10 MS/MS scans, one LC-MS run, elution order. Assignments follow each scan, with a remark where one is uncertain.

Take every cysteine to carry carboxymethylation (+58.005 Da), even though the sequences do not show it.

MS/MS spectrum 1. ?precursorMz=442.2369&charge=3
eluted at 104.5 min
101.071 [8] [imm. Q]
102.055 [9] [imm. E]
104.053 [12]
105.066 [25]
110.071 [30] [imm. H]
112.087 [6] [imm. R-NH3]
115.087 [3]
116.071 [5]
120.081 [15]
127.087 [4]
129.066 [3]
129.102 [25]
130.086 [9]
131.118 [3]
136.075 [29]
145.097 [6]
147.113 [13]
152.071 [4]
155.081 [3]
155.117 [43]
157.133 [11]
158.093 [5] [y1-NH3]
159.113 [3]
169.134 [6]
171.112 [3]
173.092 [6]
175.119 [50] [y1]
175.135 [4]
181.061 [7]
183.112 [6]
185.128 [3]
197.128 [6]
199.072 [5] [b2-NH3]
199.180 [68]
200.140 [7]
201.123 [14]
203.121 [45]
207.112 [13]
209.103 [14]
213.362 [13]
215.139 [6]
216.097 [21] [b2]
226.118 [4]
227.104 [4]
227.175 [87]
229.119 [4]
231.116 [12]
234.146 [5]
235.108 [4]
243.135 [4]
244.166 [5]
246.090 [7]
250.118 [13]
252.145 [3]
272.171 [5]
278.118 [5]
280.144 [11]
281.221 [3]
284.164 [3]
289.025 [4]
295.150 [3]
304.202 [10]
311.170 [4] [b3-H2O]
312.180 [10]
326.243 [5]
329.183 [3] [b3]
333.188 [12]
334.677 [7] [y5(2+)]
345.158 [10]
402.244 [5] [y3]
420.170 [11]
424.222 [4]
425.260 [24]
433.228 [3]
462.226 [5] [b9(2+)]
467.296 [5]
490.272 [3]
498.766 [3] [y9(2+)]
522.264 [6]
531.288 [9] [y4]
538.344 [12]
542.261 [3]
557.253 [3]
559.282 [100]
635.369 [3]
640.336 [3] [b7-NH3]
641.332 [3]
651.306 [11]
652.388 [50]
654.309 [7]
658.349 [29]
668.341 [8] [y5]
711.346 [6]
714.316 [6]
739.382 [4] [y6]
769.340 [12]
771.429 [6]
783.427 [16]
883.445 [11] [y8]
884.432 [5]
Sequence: SQLLGSAHEVQR [fairly high, 90%]
Calculated monoisotopic mass: 1323.6895 Da; Mass error: -0.5 ppm; Matched intensity: 16%; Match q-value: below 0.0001

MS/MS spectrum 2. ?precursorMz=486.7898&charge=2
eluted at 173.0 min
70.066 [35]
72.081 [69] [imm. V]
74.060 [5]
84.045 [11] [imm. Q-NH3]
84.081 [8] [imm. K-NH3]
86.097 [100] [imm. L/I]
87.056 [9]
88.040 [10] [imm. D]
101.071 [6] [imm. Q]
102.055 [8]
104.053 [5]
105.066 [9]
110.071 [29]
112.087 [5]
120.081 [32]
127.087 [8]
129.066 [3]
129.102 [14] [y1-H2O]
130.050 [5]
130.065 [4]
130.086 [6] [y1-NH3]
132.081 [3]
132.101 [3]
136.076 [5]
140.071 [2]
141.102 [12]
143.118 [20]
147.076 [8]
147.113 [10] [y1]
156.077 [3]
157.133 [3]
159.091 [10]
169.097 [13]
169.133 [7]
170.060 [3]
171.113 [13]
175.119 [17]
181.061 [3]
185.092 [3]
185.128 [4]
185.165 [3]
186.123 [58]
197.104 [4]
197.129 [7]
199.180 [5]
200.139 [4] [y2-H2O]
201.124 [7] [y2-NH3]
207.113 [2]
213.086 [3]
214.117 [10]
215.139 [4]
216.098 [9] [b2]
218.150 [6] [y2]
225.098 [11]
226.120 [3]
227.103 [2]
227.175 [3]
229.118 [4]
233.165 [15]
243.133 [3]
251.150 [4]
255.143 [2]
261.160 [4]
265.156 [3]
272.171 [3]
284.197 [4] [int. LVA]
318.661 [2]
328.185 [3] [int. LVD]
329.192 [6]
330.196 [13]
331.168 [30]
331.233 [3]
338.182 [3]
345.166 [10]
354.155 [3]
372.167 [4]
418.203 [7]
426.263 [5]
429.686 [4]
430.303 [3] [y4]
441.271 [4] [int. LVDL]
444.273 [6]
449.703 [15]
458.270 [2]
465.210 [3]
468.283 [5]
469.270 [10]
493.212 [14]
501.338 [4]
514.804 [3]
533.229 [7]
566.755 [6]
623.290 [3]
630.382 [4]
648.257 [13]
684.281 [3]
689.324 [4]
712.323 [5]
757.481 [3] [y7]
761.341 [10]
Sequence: SQLVDLVAK [low, 55%]

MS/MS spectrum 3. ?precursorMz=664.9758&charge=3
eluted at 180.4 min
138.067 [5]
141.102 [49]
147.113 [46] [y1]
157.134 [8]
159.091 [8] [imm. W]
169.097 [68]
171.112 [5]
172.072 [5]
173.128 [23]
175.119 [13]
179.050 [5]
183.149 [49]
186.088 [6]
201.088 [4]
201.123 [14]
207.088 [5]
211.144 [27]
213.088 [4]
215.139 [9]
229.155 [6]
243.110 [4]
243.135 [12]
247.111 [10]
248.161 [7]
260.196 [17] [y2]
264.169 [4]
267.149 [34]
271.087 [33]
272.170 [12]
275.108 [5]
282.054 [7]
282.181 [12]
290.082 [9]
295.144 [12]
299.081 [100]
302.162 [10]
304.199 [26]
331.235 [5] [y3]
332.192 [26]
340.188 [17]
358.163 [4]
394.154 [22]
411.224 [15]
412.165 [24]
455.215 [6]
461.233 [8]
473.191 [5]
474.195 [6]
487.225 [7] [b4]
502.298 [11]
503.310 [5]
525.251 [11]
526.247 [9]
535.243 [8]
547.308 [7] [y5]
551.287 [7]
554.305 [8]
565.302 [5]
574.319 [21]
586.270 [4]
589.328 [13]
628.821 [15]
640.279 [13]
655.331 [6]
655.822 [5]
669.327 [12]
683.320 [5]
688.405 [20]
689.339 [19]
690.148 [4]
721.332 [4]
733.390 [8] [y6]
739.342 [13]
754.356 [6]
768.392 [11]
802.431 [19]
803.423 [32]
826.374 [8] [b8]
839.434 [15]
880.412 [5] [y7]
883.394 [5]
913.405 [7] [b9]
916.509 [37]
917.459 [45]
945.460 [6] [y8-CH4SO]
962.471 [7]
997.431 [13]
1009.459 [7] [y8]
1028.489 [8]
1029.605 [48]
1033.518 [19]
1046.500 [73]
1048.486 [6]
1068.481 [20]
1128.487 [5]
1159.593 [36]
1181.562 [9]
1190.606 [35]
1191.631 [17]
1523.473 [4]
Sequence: DNTRPGANSAEM(+15.99)WSEAIK [fairly high, 90%]
Calculated monoisotopic mass: 1991.9007 Da; Mass error: +2.4 ppm; Matched intensity: 8%; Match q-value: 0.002; Source protein: ATP-dependent RNA helicase (DDX1, U3D3H9)
Probably co-isolated: HCILDVSGNAIK, charge 2, m/z 664.34; its peaks: b2 (299.08), b3 (412.17), y5 (502.30), b4 (525.25), y6 (589.33), b5 (640.28), b6 (739.34), y8 (803.42), b8 (883.39), y9 (916.51), b10 (1068.48), b11 (1181.56), y11 (1190.61)

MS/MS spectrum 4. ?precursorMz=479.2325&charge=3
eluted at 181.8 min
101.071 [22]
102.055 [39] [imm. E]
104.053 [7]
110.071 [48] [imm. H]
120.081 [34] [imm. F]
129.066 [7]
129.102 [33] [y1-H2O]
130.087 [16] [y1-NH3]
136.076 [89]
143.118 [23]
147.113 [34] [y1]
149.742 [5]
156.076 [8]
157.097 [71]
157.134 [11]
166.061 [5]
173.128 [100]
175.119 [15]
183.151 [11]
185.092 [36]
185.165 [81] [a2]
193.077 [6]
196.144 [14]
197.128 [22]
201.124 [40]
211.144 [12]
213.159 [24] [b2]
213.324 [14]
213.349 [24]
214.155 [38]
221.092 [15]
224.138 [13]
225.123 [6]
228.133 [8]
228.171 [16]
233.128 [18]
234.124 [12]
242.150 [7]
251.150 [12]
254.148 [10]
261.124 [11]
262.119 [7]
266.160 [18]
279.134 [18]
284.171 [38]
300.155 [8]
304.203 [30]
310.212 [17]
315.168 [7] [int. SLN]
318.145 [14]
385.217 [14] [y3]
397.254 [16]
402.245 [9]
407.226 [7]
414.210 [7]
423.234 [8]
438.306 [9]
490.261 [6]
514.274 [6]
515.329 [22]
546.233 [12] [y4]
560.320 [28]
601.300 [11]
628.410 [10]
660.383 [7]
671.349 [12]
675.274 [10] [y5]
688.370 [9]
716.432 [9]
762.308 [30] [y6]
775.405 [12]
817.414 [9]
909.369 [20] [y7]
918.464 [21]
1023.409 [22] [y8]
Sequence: VLSLNFSECHTK [fairly high, 95%]
Calculated monoisotopic mass: 1434.6813 Da; Mass error: -3.9 ppm; Matched intensity: 28%; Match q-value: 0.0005
Probably co-isolated: SPYGLTEQYLHK, charge 3, m/z 479.25; its peaks: b2 (185.09), y2 (284.17), y3 (397.25), y4 (560.32), y5 (688.37), y6 (817.41), y7 (918.46)

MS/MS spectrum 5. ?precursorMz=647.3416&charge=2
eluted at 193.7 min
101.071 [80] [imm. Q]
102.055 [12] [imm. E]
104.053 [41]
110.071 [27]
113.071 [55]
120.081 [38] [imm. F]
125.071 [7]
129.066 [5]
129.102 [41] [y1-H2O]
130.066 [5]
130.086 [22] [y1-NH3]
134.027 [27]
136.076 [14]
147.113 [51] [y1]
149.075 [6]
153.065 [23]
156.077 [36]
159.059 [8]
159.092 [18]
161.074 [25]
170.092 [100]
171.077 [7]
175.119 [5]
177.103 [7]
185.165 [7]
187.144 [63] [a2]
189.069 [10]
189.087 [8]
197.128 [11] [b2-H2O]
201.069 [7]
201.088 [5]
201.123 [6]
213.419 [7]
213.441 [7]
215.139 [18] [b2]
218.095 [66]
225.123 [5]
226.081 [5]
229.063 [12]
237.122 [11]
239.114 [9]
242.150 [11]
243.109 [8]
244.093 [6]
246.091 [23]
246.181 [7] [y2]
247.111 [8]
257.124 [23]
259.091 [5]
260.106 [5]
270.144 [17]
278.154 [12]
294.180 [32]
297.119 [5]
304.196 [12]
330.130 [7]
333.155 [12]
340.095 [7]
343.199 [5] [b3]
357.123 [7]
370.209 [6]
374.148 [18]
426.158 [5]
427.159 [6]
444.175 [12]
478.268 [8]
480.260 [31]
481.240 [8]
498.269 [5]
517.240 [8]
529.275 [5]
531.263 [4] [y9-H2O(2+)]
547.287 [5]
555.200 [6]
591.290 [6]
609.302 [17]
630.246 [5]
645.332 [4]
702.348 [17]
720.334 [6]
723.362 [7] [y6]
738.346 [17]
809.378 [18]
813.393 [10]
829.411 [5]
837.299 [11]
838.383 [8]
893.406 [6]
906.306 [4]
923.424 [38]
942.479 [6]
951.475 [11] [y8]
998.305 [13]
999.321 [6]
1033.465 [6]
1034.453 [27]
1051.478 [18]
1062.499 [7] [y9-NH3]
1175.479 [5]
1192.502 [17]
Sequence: TLQLDSNFEVK [fairly high, 90%]
Calculated monoisotopic mass: 1292.6612 Da; Mass error: +5.7 ppm; Matched intensity: 24%; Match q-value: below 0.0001; Source protein: Pre-mRNA-processing factor 19 (PRPF19, U3EI55)

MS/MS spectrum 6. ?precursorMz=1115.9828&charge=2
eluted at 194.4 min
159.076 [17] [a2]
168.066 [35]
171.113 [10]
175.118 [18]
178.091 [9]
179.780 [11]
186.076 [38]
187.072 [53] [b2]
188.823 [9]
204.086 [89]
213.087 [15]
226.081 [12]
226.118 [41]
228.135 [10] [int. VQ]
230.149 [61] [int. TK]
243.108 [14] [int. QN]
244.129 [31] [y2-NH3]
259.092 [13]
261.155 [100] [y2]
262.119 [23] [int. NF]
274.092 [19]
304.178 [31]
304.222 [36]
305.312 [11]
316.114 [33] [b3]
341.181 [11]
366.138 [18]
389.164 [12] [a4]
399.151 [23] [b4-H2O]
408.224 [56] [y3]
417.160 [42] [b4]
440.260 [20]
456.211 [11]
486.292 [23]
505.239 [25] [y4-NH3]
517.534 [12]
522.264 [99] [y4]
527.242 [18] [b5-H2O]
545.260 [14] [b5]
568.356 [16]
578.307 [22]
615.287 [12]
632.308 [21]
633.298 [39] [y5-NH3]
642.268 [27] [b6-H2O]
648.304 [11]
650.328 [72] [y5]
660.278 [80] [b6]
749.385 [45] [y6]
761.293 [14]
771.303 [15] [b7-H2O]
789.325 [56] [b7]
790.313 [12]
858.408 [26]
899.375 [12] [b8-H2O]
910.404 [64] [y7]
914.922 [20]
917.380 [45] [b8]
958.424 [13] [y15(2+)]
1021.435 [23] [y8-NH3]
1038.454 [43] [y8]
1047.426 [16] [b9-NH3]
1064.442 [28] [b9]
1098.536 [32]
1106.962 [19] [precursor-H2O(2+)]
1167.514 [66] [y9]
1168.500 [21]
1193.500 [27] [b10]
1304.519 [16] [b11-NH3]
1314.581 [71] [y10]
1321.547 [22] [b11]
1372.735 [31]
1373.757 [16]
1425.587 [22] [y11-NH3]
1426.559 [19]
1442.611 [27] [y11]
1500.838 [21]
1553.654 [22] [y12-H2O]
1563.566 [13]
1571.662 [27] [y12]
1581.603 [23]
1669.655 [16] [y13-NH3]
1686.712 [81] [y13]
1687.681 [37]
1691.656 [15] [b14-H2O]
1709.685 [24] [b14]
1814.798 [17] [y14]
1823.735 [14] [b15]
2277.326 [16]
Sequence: ADETKDEQFEQCVQNFNK [high, 99%]
Calculated monoisotopic mass: 2229.9484 Da; Mass error: +1.2 ppm; Matched intensity: 66%; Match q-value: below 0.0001

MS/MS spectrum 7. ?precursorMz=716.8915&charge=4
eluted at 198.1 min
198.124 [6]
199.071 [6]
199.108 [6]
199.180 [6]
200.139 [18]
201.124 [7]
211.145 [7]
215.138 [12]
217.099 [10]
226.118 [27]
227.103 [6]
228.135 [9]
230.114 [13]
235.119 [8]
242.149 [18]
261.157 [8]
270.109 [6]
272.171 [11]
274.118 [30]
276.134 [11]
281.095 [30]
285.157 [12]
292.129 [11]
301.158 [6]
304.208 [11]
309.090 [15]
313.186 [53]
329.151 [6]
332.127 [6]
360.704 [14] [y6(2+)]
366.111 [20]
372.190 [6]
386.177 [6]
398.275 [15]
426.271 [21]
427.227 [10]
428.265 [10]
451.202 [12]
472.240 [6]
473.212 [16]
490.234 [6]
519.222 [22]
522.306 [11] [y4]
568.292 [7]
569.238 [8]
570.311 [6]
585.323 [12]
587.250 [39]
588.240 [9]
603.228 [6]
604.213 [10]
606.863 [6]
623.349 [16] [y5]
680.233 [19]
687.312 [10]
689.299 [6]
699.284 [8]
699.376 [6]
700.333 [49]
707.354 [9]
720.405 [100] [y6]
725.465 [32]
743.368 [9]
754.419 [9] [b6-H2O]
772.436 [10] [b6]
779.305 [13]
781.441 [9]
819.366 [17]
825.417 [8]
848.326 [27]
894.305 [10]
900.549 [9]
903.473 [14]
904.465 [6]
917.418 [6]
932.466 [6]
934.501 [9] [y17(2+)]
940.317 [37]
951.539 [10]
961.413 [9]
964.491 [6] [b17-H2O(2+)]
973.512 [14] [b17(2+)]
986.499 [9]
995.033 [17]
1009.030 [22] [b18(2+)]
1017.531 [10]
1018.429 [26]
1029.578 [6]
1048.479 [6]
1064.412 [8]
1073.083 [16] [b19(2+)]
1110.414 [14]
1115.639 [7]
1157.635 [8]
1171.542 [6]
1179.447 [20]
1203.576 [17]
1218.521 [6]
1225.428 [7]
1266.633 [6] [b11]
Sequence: EYIRPLPQPGDRPEPLSAKPTFLSR [fairly high, 90%]
Calculated monoisotopic mass: 2863.5345 Da; Mass error: +0.8 ppm; Matched intensity: 17%; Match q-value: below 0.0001; Source protein: RIMS-binding protein 2 (RIMBP2, A0A2R8M5L9)

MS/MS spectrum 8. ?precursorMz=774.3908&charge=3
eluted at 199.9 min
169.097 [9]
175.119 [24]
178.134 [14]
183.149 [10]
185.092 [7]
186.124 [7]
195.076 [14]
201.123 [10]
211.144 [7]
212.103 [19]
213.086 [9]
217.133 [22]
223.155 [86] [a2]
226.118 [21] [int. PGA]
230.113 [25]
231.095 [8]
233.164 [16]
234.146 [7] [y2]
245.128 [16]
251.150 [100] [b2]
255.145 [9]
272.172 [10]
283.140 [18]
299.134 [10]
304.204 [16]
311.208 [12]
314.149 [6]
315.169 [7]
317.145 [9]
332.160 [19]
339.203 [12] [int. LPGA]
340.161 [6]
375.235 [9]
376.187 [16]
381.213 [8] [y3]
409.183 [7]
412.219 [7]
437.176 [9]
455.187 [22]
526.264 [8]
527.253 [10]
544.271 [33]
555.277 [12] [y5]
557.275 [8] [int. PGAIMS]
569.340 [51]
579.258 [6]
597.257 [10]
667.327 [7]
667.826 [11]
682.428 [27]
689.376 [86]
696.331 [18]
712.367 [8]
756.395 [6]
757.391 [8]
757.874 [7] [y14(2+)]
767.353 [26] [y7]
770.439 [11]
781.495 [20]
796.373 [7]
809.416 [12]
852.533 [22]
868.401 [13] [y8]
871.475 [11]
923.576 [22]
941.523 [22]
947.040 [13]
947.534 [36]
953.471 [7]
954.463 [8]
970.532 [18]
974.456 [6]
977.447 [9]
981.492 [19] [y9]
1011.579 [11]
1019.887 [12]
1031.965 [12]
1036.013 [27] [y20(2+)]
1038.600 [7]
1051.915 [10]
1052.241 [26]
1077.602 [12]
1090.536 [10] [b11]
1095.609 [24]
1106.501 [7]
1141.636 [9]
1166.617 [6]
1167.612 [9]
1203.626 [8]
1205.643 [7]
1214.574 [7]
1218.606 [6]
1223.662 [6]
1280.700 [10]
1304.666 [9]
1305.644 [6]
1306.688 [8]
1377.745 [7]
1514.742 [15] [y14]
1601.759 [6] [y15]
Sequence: HLPGAIMSPGEHILTPDSSFSK [fairly high, 90%]
Calculated monoisotopic mass: 2320.1522 Da; Mass error: -0.7 ppm; Matched intensity: 25%; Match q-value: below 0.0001; Source protein: Microtubule associated protein 1A (MAP1A, F7HYN0)
Probably co-isolated: AVPGGAGDAAVLPSLPR, charge 2, m/z 774.43; its peaks: y1 (175.12), y2 (272.17), y5 (569.34), y6 (682.43), b9 (696.33), y7 (781.50), y8 (852.53), y11 (1095.61), y14 (1280.70), y15 (1377.75)

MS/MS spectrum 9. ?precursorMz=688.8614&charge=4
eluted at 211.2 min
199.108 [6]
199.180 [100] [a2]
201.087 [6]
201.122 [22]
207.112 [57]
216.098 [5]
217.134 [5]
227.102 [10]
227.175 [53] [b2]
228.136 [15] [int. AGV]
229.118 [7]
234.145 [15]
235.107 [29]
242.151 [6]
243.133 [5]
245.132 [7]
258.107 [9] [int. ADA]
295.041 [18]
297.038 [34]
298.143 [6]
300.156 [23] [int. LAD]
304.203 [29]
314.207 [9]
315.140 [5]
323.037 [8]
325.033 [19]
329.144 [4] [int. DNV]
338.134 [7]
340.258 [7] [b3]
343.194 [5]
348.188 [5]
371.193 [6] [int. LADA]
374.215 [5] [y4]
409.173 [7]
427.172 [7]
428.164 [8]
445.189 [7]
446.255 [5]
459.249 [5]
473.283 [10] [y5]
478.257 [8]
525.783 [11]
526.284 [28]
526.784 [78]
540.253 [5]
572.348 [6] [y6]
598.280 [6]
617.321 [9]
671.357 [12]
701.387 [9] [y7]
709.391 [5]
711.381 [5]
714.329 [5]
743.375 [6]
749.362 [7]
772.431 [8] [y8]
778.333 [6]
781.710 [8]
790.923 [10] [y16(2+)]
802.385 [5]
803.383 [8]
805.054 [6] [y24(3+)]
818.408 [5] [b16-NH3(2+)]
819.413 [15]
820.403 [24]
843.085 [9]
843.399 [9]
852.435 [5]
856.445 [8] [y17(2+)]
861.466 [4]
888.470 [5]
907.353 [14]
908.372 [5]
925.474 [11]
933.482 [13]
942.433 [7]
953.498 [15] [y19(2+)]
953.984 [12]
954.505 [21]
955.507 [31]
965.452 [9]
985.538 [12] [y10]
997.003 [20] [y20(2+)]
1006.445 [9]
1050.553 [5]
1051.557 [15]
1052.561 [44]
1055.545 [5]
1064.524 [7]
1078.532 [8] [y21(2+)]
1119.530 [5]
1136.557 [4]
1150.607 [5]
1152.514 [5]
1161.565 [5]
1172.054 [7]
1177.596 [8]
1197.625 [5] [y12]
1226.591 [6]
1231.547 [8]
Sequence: LLLADAYSGHMAGVRPDNVAEVVAGAR [high, 99%]
Calculated monoisotopic mass: 2751.4126 Da; Mass error: +1.4 ppm; Matched intensity: 27%; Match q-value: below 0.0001; Source protein: Kelch repeat and BTB domain containing 11 (KBTBD11, A0A8I3XE73)

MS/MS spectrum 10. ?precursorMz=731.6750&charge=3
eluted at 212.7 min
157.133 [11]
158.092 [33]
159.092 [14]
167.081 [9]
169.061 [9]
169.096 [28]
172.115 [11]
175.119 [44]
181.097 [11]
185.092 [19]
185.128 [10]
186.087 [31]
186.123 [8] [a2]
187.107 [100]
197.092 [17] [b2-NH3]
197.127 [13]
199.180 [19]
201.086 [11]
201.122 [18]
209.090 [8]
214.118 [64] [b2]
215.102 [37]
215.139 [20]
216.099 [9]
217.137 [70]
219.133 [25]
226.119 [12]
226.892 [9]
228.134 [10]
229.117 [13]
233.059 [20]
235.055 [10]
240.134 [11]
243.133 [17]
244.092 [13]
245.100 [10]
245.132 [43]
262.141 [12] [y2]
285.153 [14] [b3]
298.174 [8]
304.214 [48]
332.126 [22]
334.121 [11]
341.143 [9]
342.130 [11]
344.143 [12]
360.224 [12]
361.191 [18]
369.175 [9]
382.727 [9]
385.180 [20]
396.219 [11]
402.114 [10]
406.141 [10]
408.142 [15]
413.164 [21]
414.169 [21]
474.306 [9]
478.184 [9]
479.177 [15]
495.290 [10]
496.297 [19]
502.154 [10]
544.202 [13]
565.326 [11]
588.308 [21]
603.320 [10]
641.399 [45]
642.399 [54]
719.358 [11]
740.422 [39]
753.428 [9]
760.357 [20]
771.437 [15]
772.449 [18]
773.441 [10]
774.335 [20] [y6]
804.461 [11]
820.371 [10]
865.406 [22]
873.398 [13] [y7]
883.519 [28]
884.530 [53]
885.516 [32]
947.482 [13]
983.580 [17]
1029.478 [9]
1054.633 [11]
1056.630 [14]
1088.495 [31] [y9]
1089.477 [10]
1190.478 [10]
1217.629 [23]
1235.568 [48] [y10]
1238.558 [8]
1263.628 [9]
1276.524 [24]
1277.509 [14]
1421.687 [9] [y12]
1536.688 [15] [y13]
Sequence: VNAEGSVDSVFSQVCTHLDK [fairly high, 90%]
Calculated monoisotopic mass: 2192.0056 Da; Mass error: -1.1 ppm; Matched intensity: 13%; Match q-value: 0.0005; Source protein: Adenylate kinase isoenzyme 1 (AK1, A0A8I3W691)

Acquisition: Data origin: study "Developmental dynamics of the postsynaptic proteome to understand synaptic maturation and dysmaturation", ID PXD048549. Species in the dataset: Callithrix jacchus and Mus musculus. Sample conditions: health: normal; time: adult; extract: postsynaptic density fraction. Digestion protease: trypsin. Acquisition: HCD on Q Exactive HF-X.